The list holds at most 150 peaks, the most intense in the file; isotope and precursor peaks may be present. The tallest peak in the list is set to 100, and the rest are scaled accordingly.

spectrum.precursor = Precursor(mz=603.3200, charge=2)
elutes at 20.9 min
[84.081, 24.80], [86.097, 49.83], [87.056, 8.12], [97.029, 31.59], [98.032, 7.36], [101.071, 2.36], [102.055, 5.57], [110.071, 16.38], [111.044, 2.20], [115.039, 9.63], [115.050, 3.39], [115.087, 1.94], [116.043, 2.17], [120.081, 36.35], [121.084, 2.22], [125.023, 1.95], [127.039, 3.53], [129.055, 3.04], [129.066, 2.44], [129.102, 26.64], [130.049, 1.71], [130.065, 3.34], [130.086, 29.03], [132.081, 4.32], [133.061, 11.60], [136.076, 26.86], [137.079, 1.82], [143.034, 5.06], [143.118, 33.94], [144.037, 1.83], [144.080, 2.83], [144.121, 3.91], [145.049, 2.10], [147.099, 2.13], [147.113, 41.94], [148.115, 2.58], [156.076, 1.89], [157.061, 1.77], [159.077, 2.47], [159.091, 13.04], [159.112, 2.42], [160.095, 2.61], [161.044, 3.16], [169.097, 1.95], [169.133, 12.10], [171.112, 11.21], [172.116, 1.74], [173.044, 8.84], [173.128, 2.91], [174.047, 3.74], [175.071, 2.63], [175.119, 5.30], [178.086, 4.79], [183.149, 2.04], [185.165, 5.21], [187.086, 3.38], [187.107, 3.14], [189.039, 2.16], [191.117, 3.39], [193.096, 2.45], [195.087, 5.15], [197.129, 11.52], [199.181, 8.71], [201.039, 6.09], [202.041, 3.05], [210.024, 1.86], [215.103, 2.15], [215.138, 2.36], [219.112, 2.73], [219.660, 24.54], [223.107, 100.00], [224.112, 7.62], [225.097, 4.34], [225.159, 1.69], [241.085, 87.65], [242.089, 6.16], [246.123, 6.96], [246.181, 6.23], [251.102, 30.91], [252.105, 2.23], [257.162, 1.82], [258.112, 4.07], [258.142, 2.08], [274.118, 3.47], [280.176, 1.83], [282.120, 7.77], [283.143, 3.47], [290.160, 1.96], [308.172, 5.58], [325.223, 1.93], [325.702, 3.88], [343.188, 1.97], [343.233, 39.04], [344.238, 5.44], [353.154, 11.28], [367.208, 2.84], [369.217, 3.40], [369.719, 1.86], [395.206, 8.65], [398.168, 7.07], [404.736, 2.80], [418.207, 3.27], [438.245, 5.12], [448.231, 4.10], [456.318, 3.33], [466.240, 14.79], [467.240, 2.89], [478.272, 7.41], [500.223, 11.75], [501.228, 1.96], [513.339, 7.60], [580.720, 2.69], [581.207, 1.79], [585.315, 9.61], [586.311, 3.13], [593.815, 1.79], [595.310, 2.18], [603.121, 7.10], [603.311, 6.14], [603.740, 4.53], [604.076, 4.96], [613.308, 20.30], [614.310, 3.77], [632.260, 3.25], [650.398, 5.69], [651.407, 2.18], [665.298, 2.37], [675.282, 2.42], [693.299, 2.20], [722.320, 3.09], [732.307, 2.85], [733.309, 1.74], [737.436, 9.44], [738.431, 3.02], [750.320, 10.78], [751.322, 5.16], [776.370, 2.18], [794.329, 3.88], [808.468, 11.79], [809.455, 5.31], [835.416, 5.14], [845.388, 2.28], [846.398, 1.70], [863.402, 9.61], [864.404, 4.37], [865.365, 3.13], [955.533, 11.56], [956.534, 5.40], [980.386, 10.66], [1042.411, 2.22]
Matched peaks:
84.081	immonium K-NH3
86.097	immonium L/I
110.071	immonium H
120.081	immonium F
121.084	immonium F isotope
129.102	y1-H2O
130.086	y1-NH3
136.076	immonium Y
137.079	immonium Y isotope
143.118	int GI-CO
144.121	int GI-CO isotope
147.113	y1
148.115	y1 isotope
159.077	int AS
169.133	int PV-CO
171.112	int GI
172.116	int GI isotope
191.117	int FA-CO
195.087	int HG
197.129	int PV
219.112	int FA
223.107	a2
224.112	a2 isotope
225.097	int SH
246.181	y2
251.102	b2
252.105	b2 isotope
282.120	int SHG
308.172	int HGI
325.223	y3-H2O
325.702	y6(2+)
343.233	y3
344.238	y3 isotope
353.154	int ASHG
369.217	y7(2+)
369.719	y7(2+) isotope
395.206	int SHGI
398.168	b3
404.736	y8(2+)
456.318	y4
478.272	y9(2+)
513.339	y5
650.398	y6
651.407	y6 isotope
665.298	a6
675.282	b6-H2O
693.299	b6
722.320	a7
732.307	b7-H2O
733.309	b7-H2O isotope
737.436	y7
750.320	b7
751.322	b7 isotope
808.468	y8
845.388	b8-H2O
846.398	b8-H2O isotope
863.402	b8
864.404	b8 isotope
955.533	y9
956.534	y9 isotope
Best hit: SYFASHGIPVK
Probability: 0.99
Mods: none
Molecular formula: C57H84N14O15
Precursor mass error: +1.2 ppm
Intensity explained: 58%
Bond coverage: 9 of 10
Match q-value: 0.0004
From protein: HECT-type E3 ubiquitin transferase (PF3D7_0826100, Q8IB94)
Measured neutral mass: 1204.625 Da

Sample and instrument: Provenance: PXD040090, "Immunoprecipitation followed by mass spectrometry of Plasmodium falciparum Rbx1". The sample material stems from Plasmodium falciparum 3D7. Interaction partners of the Plasmodium falciparum RING-box protein Rbx1 were identified by Myc-Trap immunoprecipitation from parasites episomally expressing myc-tagged PfRbx1. Wild type D10 parasites processed the same way served as the control, with three experiments each. Recorded for this sample: treatment: Myc-Trap immunoprecipitation; extract: anti-Myc immunoprecipitate eluate. Digestion enzyme: trypsin. Instrument: Q Exactive HF (fragmentation by HCD).